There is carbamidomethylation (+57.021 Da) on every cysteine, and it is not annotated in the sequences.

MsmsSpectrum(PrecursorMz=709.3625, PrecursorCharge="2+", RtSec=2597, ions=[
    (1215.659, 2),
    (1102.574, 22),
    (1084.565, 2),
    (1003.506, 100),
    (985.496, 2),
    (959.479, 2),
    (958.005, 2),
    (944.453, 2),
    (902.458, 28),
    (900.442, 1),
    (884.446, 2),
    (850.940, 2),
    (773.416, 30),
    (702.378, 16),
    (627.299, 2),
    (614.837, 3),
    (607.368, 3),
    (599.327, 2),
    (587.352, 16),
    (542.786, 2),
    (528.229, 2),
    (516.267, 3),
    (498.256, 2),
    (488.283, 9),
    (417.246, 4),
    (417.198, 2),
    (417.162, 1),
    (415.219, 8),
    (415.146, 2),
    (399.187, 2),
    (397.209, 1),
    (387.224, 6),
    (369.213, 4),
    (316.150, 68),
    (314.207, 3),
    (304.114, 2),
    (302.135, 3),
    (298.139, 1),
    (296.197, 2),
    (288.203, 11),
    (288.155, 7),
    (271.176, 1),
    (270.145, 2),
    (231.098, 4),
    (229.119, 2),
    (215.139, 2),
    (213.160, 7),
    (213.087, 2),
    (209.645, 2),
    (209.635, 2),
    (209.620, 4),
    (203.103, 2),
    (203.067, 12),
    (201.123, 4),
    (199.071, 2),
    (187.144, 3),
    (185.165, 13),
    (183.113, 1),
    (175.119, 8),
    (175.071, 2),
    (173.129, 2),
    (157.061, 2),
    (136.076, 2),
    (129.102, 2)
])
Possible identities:
  SDLVTEADVAELR [0.99]
PTMs: none; Theoretical neutral mass: 1416.7096 Da; Precursor error: +0.6 ppm; Matched intensity: 89%; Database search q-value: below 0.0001; Measured neutral mass: 1416.710 Da; Residues whose order the peaks leave open: S1-D2
Ion assignments: internal VT-CO (173.13), a2 (175.07), y1 (175.12), internal VT-H2O (183.11), internal LV-CO (185.17), internal VT (201.12), b2 (203.07), internal TE-CO (203.10), internal TE-H2O (213.09), internal LV (213.16), internal DL (229.12), internal TE (231.10), y2-NH3 (271.18), a3 (288.16), y2 (288.20), internal LVT-H2O (296.20), b3-H2O (298.14), internal TEA (302.14), internal LVT (314.21), b3 (316.15), a4 (387.22), b4-H2O (397.21), b4 (415.22), internal TEAD (417.16), y3 (417.25), y4 (488.28), b5-H2O (498.26), b5 (516.27), y10-H2O++ (542.79), y5 (587.35), y11-H2O++ (599.33), b6-H2O (627.30), y6 (702.38), y7 (773.42), y8-H2O (884.45), y8 (902.46), y9-H2O (985.50), y9 (1003.51), y10-H2O (1084.57), y10 (1102.57), y11 (1215.66)

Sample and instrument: Derived from Cupriavidus necator H16. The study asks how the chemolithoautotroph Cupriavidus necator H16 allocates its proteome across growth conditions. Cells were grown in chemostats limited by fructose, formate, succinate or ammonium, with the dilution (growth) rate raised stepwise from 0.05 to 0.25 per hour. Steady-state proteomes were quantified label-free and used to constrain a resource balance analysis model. Sample conditions: strain: H16 (DSM 428); genome: GCA_000009285.2; material: whole cells; setting: chemostat steady state; medium: minimal medium, ammonium limitation (fructose carbon source); dilution rate: 0.25 per hour. Digestion: trypsin. Fragmentation was carried out by HCD, with Q Exactive HF as the instrument.